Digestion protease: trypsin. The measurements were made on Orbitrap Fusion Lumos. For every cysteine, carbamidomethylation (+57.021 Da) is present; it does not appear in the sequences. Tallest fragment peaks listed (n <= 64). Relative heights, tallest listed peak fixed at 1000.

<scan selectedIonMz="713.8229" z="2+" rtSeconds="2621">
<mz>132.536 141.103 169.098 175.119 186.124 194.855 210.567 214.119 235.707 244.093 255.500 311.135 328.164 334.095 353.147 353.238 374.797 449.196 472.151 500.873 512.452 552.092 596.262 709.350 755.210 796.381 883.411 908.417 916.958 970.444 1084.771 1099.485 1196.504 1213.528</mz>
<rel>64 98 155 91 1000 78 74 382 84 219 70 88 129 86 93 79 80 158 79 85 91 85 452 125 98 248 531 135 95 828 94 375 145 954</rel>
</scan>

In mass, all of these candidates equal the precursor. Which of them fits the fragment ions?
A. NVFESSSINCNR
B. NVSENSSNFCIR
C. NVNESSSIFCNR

It is C, NVNESSSIFCNR.

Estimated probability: 0.99
Peak identities: y1 175.119, a2 186.124, b2 214.119, internal NE 244.093, b3-NH3 311.135, b3 328.164, y3 449.196, y4 596.262, y5 709.350, y6 796.381, y7 883.411, y8 970.444, y9 1099.485, y10-NH3 1196.504, y10 1213.528